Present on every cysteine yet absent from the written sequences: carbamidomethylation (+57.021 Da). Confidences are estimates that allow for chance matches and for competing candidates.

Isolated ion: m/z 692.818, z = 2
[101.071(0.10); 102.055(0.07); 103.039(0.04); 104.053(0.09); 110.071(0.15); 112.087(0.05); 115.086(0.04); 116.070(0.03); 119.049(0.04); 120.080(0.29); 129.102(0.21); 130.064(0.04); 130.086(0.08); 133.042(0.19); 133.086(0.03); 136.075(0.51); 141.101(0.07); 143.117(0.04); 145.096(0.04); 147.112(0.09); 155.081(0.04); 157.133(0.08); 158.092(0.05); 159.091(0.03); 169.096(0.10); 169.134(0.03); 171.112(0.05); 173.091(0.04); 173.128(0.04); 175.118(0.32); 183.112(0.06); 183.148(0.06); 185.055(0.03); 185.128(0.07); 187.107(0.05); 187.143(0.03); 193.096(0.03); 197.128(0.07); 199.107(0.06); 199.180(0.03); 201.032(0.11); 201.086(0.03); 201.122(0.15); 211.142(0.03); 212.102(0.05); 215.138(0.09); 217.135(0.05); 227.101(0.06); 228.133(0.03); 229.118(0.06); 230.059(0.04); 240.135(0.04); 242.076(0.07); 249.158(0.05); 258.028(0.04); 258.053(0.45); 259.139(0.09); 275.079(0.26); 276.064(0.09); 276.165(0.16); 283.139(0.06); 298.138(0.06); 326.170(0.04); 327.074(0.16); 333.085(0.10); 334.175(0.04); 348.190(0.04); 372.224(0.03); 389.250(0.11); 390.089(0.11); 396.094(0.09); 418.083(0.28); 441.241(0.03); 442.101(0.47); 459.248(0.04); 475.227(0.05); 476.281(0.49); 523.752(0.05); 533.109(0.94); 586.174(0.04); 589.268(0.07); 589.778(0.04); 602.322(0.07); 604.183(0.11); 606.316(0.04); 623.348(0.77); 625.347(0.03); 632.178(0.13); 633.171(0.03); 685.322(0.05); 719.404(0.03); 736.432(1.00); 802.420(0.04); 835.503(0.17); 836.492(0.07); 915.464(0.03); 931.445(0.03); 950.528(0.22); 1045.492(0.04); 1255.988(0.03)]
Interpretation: CGGCDVLFSLTR 99%
Calculated monoisotopic mass: 1383.6275 Da | Matched intensity: 38% | Bonds covered: 9 of 11 | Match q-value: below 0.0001 | Taxon: Nitrospira moscoviensis | Stretches of unproven order: C1-G3
Matched peaks: y1 = 175.118, y2 = 276.165, y3 = 389.250, y4 = 476.281, y5 = 623.348, y6 = 736.432, y7 = 835.503, y8 = 950.528, b3 = 275.079, y1-NH3 = 158.092, y2-NH3 = 259.139, y3-NH3 = 372.224, y5-NH3 = 606.316, y6-NH3 = 719.404, a1 = 133.042, internal-GCD = 333.085, internal-LFS = 348.190, imm(R-NH3) = 112.087, imm(F) = 120.080

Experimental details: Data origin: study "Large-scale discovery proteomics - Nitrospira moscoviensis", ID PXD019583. Organism(s): Nitrospira moscoviensis. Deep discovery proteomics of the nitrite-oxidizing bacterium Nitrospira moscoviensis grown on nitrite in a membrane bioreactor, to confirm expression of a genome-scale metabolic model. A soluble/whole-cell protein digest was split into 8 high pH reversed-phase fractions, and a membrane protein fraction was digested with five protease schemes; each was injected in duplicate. Recorded for this sample: run type: fraction series; strain: M-1; genome: NZ_CP011801.1; material: cells; medium: NOB mineral salts medium with nitrite; setting: membrane bioreactor, steady state; extract: soluble protein fraction, high pH reversed-phase fractionated; fraction: high pH fraction 6. The proteins underwent trypsin digestion. Mass spectrometer used: Q Exactive.